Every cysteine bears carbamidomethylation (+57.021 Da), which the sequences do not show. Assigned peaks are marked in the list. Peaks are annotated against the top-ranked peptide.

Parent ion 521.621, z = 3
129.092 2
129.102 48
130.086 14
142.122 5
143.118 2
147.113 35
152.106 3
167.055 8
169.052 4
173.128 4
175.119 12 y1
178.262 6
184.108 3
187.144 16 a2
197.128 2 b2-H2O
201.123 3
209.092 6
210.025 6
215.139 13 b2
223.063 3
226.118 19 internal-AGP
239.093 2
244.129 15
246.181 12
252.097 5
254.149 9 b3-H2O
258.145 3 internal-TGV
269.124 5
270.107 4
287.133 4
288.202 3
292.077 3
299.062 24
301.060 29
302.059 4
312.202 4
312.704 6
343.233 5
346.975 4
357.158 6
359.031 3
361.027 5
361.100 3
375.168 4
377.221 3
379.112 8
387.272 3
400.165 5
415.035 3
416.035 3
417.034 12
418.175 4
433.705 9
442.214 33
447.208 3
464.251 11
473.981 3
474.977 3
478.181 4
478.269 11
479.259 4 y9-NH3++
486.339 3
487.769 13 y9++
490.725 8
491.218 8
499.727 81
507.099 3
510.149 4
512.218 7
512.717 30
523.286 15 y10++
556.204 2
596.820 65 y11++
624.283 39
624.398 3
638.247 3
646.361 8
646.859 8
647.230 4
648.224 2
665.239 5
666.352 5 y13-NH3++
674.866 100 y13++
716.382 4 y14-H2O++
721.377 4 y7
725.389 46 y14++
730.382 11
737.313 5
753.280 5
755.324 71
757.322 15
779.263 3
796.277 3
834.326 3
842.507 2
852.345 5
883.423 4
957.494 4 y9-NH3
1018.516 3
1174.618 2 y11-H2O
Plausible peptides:
1. LTGVFAPRPSAGPHR	99%
Mods: none
Monoisotopic mass: 1561.8477 Da
Intensity explained: 31%
Bond coverage: 7 of 14
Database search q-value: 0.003
Protein: 40S ribosomal protein S4 (Rps4l, Q3V1Z5)
Location: 23-37
Taxon: Mus musculus
Measured neutral mass: 1561.841 Da

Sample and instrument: The sample was taken from Mus musculus. The enzyme used for digestion was trypsin. Mass spectrometer Orbitrap Fusion Lumos, fragmentation HCD.